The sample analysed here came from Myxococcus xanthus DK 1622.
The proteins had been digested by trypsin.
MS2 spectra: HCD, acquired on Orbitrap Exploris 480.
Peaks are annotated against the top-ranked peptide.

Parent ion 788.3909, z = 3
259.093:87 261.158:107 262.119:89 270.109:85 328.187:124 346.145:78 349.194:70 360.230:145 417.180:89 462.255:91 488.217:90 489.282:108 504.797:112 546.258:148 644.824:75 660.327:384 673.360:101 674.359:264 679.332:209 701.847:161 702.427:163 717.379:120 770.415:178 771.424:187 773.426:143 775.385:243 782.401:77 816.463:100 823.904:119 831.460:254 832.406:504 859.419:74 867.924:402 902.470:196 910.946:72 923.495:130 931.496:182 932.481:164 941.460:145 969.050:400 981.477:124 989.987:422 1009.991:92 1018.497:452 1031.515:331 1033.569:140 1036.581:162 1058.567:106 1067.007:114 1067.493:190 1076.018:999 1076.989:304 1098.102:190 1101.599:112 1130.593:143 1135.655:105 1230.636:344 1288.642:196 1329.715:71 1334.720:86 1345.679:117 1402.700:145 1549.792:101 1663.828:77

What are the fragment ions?
* 360.230 = y3
* 489.282 = y4
* 674.359 = y6
* 773.426 = y7
* 902.470 = y8
* 1031.515 = y9
* 1130.593 = y10
* 1288.642 = y12
* 644.824 = y12++
* 1402.700 = y13
* 701.847 = y13++
* 775.385 = y14++
* 1663.828 = y15
* 832.406 = y15++
* 867.924 = y16++
* 941.460 = y17++
* 989.987 = y18++
* 1018.497 = y19++
* 679.332 = y19+++
* 1076.018 = y20++
* 328.187 = b3
* 823.904 = y15-NH3++
* 859.419 = y16-NH3++
* 981.477 = y18-NH3++
* 1009.991 = y19-NH3++
* 1067.007 = y20-H2O++
* 1067.493 = y20-NH3++
* 782.401 = precursor-H2O+++
* 259.093 = EE internal
* 262.119 = NF internal
* 270.109 = DGP internal
* 417.180 = DGPF internal

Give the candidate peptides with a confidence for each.
VIDGPFANFNGTVEEVNAEKGR
Confidence: secure
Runners-up: nothing close